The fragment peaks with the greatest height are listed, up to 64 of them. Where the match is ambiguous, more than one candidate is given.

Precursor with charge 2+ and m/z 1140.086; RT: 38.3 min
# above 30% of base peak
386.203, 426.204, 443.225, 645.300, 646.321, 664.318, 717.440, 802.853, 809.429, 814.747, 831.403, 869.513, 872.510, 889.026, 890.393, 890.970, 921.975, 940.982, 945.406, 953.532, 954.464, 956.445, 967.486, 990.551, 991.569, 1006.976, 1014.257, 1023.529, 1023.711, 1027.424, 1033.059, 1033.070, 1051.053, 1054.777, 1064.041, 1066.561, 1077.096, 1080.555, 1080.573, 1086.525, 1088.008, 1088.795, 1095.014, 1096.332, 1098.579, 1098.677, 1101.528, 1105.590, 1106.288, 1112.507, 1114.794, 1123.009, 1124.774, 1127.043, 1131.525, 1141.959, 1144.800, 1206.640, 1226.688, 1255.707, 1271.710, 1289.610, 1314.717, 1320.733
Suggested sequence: NTGLGGYPEALTDPAYKGQILT
Match probability: 90%
Theoretical neutral mass: 2278.1481 Da
Share of listed intensity explained: 16%
Protein's organism: Mus musculus
Neutral mass: 2278.157 Da
Assigned peaks: y9 (990.551), y10 (1105.590), y11 (1206.640), b4 (386.203), b5 (443.225), b13 (1289.610), b21 2+ (1080.555), y20-H2O 2+ (1023.529), b5-NH3 (426.204), b7-H2O (645.300)

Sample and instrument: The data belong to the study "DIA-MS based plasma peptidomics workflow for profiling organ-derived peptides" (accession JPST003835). The sample was prepared from Mus musculus. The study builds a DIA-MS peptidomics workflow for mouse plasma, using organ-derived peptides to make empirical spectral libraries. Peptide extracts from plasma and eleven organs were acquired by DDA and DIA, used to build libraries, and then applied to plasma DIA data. Sample conditions: material: liver; extract: endogenous peptide extract. No protease was used to prepare these peptides. Measurements were performed with timsTOF HT as the instrument.